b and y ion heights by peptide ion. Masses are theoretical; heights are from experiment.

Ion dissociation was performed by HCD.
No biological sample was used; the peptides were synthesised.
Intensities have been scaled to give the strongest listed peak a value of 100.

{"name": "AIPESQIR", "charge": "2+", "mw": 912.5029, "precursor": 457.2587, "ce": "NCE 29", "peak_list": {"175.119": [2, "y1"],"185.128": [5, "b2"],"288.203": [1, "y2"],"365.198": [100, "y6(2+)"],"416.262": [1, "y3"],"503.294": [22, "y4"],"632.336": [18, "y5"],"729.389": [41, "y6"]}}

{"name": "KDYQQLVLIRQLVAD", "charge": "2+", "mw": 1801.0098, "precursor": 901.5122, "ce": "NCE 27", "peak_list": {"205.082": [2, "y2"],"244.129": [8, "b2"],"304.150": [2, "y3"],"407.193": [6, "b3"],"535.251": [6, "b4"],"545.293": [4, "y5"],"629.369": [2, "b10(2+)"],"663.310": [7, "b5"],"693.399": [15, "b11(2+)"],"701.394": [34, "y6"],"749.941": [55, "b12(2+)"],"776.394": [14, "b6"],"799.475": [100, "b13(2+)"],"814.478": [19, "y7"],"834.993": [50, "b14(2+)"],"875.462": [24, "b7"],"927.562": [38, "y8"],"988.546": [13, "b8"],"1026.631": [29, "y9"],"1101.630": [15, "b9"],"1139.715": [18, "y10"],"1257.731": [3, "b10"],"1267.773": [15, "y11"],"1395.832": [6, "y12"],"1498.874": [1, "b12"],"1558.895": [6, "y13"],"1673.922": [5, "y14"]}}

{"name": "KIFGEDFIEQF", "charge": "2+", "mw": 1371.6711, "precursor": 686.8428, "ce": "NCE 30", "peak_list": {"166.086": [69, "y1"],"242.186": [7, "b2"],"294.145": [45, "y2"],"345.676": [1, "b6(2+)"],"389.255": [11, "b3"],"419.211": [5, "b7(2+)"],"423.187": [11, "y3"],"446.276": [2, "b4"],"475.753": [4, "b8(2+)"],"536.271": [2, "y4"],"540.274": [6, "b9(2+)"],"575.319": [18, "b5"],"604.303": [1, "b10(2+)"],"690.346": [28, "b6"],"837.414": [94, "b7"],"950.498": [100, "b8"],"1079.541": [61, "b9"],"1131.499": [1, "y9"],"1207.599": [13, "b10"]}}

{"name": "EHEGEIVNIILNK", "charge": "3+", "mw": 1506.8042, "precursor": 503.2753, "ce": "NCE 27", "peak_list": {"147.113": [5, "y1"],"244.166": [1, "y4(2+)"],"261.156": [20, "y2"],"267.109": [5, "b2"],"291.611": [1, "b5(2+)"],"300.708": [3, "y5(2+)"],"348.153": [3, "b6(2+)"],"357.729": [3, "y6(2+)"],"374.240": [41, "y3"],"396.151": [4, "b3"],"397.688": [5, "b7(2+)"],"407.263": [4, "y7(2+)"],"453.173": [2, "b4"],"454.709": [6, "b8(2+)"],"487.324": [62, "y4"],"511.251": [3, "b9(2+)"],"567.793": [1, "b10(2+)"],"582.215": [41, "b5"],"600.408": [27, "y5"],"695.299": [100, "b6"],"714.451": [68, "y6"],"794.368": [22, "b7"],"813.519": [7, "y7"],"908.411": [25, "b8"],"1021.495": [5, "b9"]}}

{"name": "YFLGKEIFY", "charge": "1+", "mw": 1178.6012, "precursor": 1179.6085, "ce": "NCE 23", "peak_list": {"311.139": [4, "b2"],"424.223": [5, "b3"],"481.245": [4, "b4"],"609.340": [15, "b5"],"699.371": [5, "y5"],"738.382": [39, "b6"],"756.393": [12, "y6"],"851.466": [100, "b7"],"869.477": [9, "y7"],"998.535": [91, "b8"],"1016.545": [3, "y8"]}}

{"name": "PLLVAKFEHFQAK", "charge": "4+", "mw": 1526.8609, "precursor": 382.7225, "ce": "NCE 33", "peak_list": {"147.113": [32, "y1"],"211.144": [100, "b2"],"218.150": [36, "y2"],"247.142": [3, "y4(2+)"],"315.672": [27, "y5(2+)"],"324.228": [71, "b3"],"345.871": [2, "b9(3+)"],"346.208": [20, "y3"],"380.193": [7, "y6(2+)"],"402.221": [2, "y10(3+)"],"423.297": [17, "b4"],"439.915": [5, "y11(3+)"],"453.727": [25, "y7(2+)"],"461.259": [2, "b12(3+)"],"493.277": [47, "y4"],"517.775": [28, "y8(2+)"],"553.293": [44, "y9(2+)"],"602.827": [25, "y10(2+)"],"630.336": [30, "y5"],"659.369": [9, "y11(2+)"],"759.378": [26, "y6"],"906.447": [39, "y7"],"1034.542": [6, "y8"],"1105.579": [7, "y9"]}}

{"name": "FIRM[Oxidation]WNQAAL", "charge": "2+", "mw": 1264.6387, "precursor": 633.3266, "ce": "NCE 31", "peak_list": {"132.102": [35, "y1"],"203.139": [40, "y2"],"261.160": [13, "b2"],"417.261": [13, "b3"],"432.713": [55, "b6(2+)"],"496.742": [100, "b7(2+)"],"532.261": [48, "b8(2+)"],"564.296": [8, "b4"],"750.376": [20, "b5"],"864.419": [52, "b6"],"992.477": [25, "b7"],"1005.493": [8, "y8"],"1063.514": [31, "b8"],"1134.551": [14, "b9"]}}

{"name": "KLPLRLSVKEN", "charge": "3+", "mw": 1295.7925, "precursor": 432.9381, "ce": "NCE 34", "peak_list": {"133.061": [23, "y1"],"242.186": [9, "b2"],"262.103": [8, "y2"],"390.198": [11, "y3"],"423.246": [1, "y7(2+)"],"479.788": [4, "y8(2+)"],"489.267": [2, "y4"],"528.314": [100, "y9(2+)"],"582.877": [1, "b10(2+)"],"584.856": [15, "y10(2+)"],"689.383": [1, "y6"],"845.484": [1, "y7"],"907.609": [7, "b8"],"958.568": [2, "y8"],"1055.621": [1, "y9"]}}

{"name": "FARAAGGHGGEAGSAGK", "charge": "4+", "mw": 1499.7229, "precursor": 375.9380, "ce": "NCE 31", "peak_list": {"138.089": [4, "y3(2+)"],"147.113": [45, "y1"],"181.605": [8, "y4(2+)"],"204.134": [81, "y2"],"256.802": [4, "b8(3+)"],"275.171": [53, "y3"],"294.816": [4, "b10(3+)"],"362.203": [33, "y4"],"375.214": [13, "b3"],"384.699": [35, "b8(2+)"],"413.209": [43, "b9(2+)"],"419.225": [47, "y5"],"428.213": [8, "y15(3+)"],"433.206": [18, "b15(3+)"],"435.707": [8, "y10(2+)"],"441.720": [72, "b10(2+)"],"451.892": [26, "y16(3+)"],"490.262": [16, "y6"],"506.241": [100, "b11(2+)"],"517.288": [5, "b5"],"528.247": [5, "y13(2+)"],"541.760": [25, "b12(2+)"],"570.271": [10, "b13(2+)"],"574.310": [5, "b6"],"631.331": [29, "b7"],"676.326": [7, "y8"],"733.348": [20, "y9"],"768.390": [14, "b8"]}}

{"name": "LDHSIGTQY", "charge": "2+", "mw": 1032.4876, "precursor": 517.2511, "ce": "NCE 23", "peak_list": {"182.081": [100, "y1"],"227.108": [1, "b4(2+)"],"229.118": [1, "b2"],"310.140": [18, "y2"],"312.161": [1, "b6(2+)"],"362.685": [6, "b7(2+)"],"366.177": [4, "b3"],"403.196": [1, "y7(2+)"],"411.187": [3, "y3"],"426.714": [52, "b8(2+)"],"453.209": [6, "b4"],"468.209": [5, "y4"],"566.293": [13, "b5"],"581.293": [1, "y5"],"623.315": [10, "b6"],"668.325": [1, "y6"],"724.362": [20, "b7"],"805.384": [1, "y7"],"852.421": [38, "b8"],"920.411": [1, "y8"]}}

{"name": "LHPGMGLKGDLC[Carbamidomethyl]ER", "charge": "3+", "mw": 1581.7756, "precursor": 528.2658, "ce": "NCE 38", "peak_list": {"175.119": [48, "y1"],"251.150": [100, "b2"],"304.162": [4, "y2"],"439.213": [7, "y7(2+)"],"464.192": [11, "y3"],"577.276": [47, "y4"],"589.786": [12, "y10(2+)"],"618.297": [20, "y11(2+)"],"666.824": [62, "y12(2+)"],"692.303": [12, "y5"],"749.325": [82, "y6"],"877.420": [43, "y7"],"990.504": [5, "y8"],"1047.525": [26, "y9"],"1235.587": [7, "y11"]}}

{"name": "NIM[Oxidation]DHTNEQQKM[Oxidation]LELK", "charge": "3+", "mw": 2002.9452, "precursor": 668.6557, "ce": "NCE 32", "peak_list": {"147.113": [57, "y1"],"228.134": [46, "b2"],"260.197": [100, "y2"],"375.170": [11, "b3"],"389.231": [16, "y6(2+)"],"389.239": [16, "y3"],"486.198": [6, "b8(2+)"],"490.197": [3, "b4"],"502.324": [13, "y4"],"581.810": [5, "y9(2+)"],"627.255": [6, "b5"],"638.832": [6, "y10(2+)"],"649.359": [22, "y5"],"678.304": [3, "b11(2+)"],"689.356": [19, "y11(2+)"],"728.303": [6, "b6"],"751.822": [5, "b12(2+)"],"757.885": [38, "y12(2+)"],"777.454": [21, "y6"],"808.364": [6, "b13(2+)"],"815.399": [33, "y13(2+)"],"842.346": [7, "b7"],"872.885": [14, "b14(2+)"],"888.916": [63, "y14(2+)"],"905.512": [11, "y7"],"971.389": [14, "b8"],"1033.571": [3, "y8"],"1099.447": [12, "b9"],"1162.614": [3, "y9"],"1227.506": [11, "b10"],"1276.657": [3, "y10"],"1355.601": [4, "b11"]}}

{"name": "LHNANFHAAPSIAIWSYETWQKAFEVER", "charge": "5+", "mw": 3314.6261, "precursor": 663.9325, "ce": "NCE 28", "peak_list": {"175.119": [7, "y1"],"202.119": [1, "y3(2+)"],"251.150": [20, "b2"],"304.162": [3, "y2"],"365.193": [3, "b3"],"387.525": [1, "b11(3+)"],"403.230": [7, "y3"],"417.704": [3, "b7(2+)"],"436.230": [1, "b4"],"439.740": [2, "y7(2+)"],"448.898": [1, "b13(3+)"],"453.222": [7, "b8(2+)"],"488.741": [17, "b9(2+)"],"503.769": [2, "y8(2+)"],"532.273": [9, "y4"],"537.267": [4, "b10(2+)"],"548.620": [2, "b15(3+)"],"550.273": [1, "b5"],"558.270": [2, "y13(3+)"],"580.783": [33, "b11(2+)"],"596.809": [8, "y9(2+)"],"620.297": [2, "y14(3+)"],"637.325": [34, "b12(2+)"],"647.333": [17, "y10(2+)"],"672.844": [100, "b13(2+)"],"679.341": [15, "y5"],"697.342": [3, "b6"],"711.854": [16, "y11(2+)"],"729.386": [15, "b14(2+)"],"750.378": [19, "y6"],"793.386": [31, "y12(2+)"],"822.426": [2, "b15(2+)"],"834.401": [2, "b7"],"836.902": [59, "y13(2+)"],"865.942": [2, "b16(2+)"],"878.473": [13, "y7"],"905.438": [5, "b8"],"929.942": [39, "y14(2+)"],"976.475": [15, "b9"],"986.484": [6, "y15(2+)"],"1006.532": [10, "y8"],"1022.002": [1, "y16(2+)"],"1022.502": [3, "y26(3+)"],"1160.560": [1, "b11"],"1192.611": [5, "y9"],"1293.659": [4, "y10"],"1344.681": [3, "b13"],"1422.701": [1, "y11"]}}

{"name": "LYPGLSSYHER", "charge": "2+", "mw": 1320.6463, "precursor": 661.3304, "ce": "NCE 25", "peak_list": {"175.119": [1, "y1"],"277.155": [4, "b2"],"304.162": [1, "y2"],"374.207": [1, "b3"],"389.678": [1, "y6(2+)"],"431.229": [1, "b4"],"441.220": [1, "y3"],"446.220": [1, "y7(2+)"],"474.730": [1, "y8(2+)"],"523.257": [100, "y9(2+)"],"544.313": [1, "b5"],"604.284": [1, "y4"],"604.788": [4, "y10(2+)"],"631.345": [1, "b6"],"691.316": [1, "y5"],"778.348": [3, "y6"],"891.432": [1, "y7"],"948.453": [2, "y8"],"1018.499": [1, "b9"],"1045.506": [12, "y9"],"1147.542": [1, "b10"],"1208.569": [1, "y10"]}}